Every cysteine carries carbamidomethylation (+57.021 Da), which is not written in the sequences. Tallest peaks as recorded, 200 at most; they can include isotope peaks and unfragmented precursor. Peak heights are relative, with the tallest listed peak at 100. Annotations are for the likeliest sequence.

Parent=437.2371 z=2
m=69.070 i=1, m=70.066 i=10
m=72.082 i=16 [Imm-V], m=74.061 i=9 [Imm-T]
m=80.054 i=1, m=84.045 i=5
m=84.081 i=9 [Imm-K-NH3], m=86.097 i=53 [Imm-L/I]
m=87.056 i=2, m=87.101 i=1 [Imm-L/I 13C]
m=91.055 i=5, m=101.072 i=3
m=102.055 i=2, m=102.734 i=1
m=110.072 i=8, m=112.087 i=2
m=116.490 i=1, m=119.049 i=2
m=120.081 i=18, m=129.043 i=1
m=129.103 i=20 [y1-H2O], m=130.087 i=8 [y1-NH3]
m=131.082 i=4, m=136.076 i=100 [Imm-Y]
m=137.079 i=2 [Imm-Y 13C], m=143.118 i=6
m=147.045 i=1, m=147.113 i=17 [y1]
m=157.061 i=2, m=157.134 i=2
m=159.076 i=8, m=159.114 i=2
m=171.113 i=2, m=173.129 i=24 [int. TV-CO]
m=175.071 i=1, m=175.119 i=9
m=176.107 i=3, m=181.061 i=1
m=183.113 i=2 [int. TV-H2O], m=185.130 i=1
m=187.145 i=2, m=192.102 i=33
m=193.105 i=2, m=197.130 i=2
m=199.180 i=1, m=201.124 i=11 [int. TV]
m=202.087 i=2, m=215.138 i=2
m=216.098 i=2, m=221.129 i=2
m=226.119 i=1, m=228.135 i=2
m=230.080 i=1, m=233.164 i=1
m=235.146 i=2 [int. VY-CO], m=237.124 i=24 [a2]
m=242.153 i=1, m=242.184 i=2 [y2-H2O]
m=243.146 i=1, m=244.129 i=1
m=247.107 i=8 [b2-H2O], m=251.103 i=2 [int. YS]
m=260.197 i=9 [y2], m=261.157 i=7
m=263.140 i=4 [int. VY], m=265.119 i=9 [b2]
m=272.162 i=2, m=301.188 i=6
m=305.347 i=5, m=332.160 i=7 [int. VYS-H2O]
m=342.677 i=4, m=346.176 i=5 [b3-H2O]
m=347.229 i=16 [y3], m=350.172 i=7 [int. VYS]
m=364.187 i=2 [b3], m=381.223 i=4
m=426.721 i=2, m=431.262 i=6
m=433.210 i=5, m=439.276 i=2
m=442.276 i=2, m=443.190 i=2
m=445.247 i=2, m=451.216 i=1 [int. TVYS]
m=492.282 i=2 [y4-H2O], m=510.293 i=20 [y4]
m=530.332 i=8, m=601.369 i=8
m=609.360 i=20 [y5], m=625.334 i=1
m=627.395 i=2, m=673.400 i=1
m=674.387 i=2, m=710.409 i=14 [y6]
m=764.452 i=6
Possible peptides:
1. YTVYSIK (90%)
Modified residues: none | Formula: C42H64N8O12 | Precursor mass error: -5.4 ppm | Intensity explained: 64% | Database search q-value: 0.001

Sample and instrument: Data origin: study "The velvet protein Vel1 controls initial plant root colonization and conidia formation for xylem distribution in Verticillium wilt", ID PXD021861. Taxon: Verticillium dahliae JR2. Conditions of this sample: strain: JR2; material: mycelium; medium: potato dextrose medium; time: 72 h growth; extract: GFP-Trap affinity pull-down. The enzyme used for digestion was trypsin. MS instrument: Q Exactive HF. Fragments with a clear isotope pattern were recalculated as singly charged ions.